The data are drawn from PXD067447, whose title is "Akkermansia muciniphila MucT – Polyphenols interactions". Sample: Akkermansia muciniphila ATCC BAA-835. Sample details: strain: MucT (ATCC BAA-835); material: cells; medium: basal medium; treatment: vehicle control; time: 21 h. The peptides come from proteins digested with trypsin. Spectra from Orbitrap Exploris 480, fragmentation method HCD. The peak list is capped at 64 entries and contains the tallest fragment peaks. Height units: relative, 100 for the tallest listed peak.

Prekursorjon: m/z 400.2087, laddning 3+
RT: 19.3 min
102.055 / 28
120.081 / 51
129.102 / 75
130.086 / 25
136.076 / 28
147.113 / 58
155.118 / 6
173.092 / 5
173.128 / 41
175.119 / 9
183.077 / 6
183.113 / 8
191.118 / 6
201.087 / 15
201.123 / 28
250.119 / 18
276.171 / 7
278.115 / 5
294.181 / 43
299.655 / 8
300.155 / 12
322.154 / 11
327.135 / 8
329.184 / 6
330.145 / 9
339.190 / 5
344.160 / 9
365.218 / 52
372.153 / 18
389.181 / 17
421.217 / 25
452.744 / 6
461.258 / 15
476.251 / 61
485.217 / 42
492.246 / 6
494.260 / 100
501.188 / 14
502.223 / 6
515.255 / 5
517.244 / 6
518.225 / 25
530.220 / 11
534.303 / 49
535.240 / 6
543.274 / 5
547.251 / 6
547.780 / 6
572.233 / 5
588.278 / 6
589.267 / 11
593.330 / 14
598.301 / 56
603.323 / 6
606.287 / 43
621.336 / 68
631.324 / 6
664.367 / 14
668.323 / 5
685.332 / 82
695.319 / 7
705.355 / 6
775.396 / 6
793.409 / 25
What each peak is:
147.113 → y(1) +K
294.181 → y(2) +F
365.218 → y(3) +A
183.113 → y(3)^2
494.260 → y(4) +E
593.330 → y(5) +V
664.367 → y(6) +A
793.409 → y(7) +E
461.258 → y(8)^2 +K
278.115 → b(2) +NY
606.287 → b(5) +KEA
705.355 → b(6) +V
129.102 → y(1)-H2O
130.086 → y(1)-NH3
276.171 → y(2)-H2O
476.251 → y(4)-H2O
775.396 → y(7)-H2O
452.744 → y(8)-NH3^2
389.181 → b(3)-NH3
517.244 → b(4)-H2O
518.225 → b(4)-NH3
588.278 → b(5)-H2O
589.267 → b(5)-NH3
250.119 → a(2)
173.092 → EA-CO internal
183.077 → EA-H2O internal
201.087 → EA internal
300.155 → EAV internal
329.184 → KEA internal
492.246 → YKEA internal
102.055 → immonium E
120.081 → immonium F
136.076 → immonium Y
Putative peptide: NYKEAVEAFK (99%)
Modified residues: none
Chemical formula: C55H83N13O17
Intensity explained: 59%
Bond coverage: 8 of 9
Organism: Akkermansia muciniphila
Neutral mass: 1197.604 Da